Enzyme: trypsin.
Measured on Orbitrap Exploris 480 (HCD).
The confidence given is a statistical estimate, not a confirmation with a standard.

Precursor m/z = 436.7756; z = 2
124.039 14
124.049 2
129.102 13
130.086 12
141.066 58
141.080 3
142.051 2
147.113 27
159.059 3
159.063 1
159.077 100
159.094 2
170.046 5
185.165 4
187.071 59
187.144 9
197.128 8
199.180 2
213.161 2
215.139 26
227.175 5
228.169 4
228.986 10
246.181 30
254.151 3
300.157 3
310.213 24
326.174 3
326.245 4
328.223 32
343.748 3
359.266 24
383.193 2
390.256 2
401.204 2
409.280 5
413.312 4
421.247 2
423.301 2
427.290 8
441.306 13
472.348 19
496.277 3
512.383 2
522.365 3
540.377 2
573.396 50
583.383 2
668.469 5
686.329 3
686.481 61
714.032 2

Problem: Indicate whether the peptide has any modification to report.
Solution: Negative.

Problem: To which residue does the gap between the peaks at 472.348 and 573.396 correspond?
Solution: Observed difference: 101.048. Matching residue: threonine (T). Residue mass: 101.048.

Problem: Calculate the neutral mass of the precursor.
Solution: A neutral mass of 871.537 Da follows from (m/z − 1.00728) × 2.

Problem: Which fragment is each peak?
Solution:
| m/z | ion |
|---|---|
| 129.102 | y(1)-H2O |
| 130.086 | y(1)-NH3 |
| 147.113 | y(1) |
| 159.077 | a(2) |
| 185.165 | internal LV-CO |
| 187.071 | b(2) |
| 187.144 | internal LT-CO |
| 197.128 | internal LT-H2O |
| 199.180 | internal LL-CO |
| 213.161 | internal LV |
| 215.139 | internal LT |
| 227.175 | internal LL |
| 228.169 | y(4)-NH3++ |
| 246.181 | y(2) |
| 300.157 | b(3) |
| 310.213 | internal LTL-H2O |
| 326.245 | internal LLV |
| 328.223 | internal LTL |
| 343.748 | y(6)++ |
| 359.266 | y(3) |
| 383.193 | b(4)-H2O |
| 401.204 | b(4) |
| 427.290 | internal TLLV |
| 441.306 | internal LTLL |
| 472.348 | y(4) |
| 496.277 | b(5)-H2O |
| 573.396 | y(5) |
| 668.469 | y(6)-H2O |
| 686.481 | y(6) |

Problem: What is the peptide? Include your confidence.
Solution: GELTLLVK
Match probability: 0.99
Other candidates: none in contention

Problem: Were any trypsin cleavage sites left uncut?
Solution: No, none.

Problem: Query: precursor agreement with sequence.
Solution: Using the theoretical m/z of 436.7762, one obtains an error of -1.4 ppm.